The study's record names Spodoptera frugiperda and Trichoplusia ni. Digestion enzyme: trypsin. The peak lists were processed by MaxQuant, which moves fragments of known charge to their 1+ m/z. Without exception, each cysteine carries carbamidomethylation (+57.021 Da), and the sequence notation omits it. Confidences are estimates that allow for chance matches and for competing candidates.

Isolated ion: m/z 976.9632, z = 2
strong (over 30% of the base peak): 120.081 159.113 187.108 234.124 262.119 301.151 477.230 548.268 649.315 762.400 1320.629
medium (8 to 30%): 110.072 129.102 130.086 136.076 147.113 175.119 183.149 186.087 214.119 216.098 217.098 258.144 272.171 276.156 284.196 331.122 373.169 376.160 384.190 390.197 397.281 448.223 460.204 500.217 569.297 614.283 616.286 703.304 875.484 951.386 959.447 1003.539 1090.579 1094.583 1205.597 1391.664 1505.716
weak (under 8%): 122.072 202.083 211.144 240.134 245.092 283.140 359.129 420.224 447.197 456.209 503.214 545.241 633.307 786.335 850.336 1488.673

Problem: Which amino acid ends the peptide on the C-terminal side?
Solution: It is lysine (K).

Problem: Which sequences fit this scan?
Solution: SVNFNADDSQLLTASNEK
Estimated confidence: confident, 99%

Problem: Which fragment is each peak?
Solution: 120.081 imm F; 129.102 y(1)-H2O; 130.086 y(1)-NH3; 147.113 y(1); 159.113 a(2); 186.087 int NA; 187.108 b(2); 202.083 int SN; 214.119 int VN; 216.098 int SQ; 234.124 int NF-CO; 258.144 y(2)-H2O; 262.119 int NF; 276.156 y(2); 283.140 b(3)-H2O; 301.151 b(3); 331.122 int DSQ; 373.169 y(3)-NH3; 376.160 int NFN; 390.197 y(3); 420.224 a(4); 447.197 int NFNA; 448.223 b(4); 460.204 y(4)-NH3; 477.230 y(4); 545.241 b(5)-NH3; 548.268 y(5); 649.315 y(6); 762.400 y(7); 875.484 y(8); 1003.539 y(9); 1090.579 y(10); 1205.597 y(11); 1320.629 y(12); 1391.664 y(13); 1488.673 y(14)-NH3; 1505.716 y(14)

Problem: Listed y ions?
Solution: y1, y2, y3, y4, y5, y6, y7, y8, y9, y10, y11, y12, y13 and y14.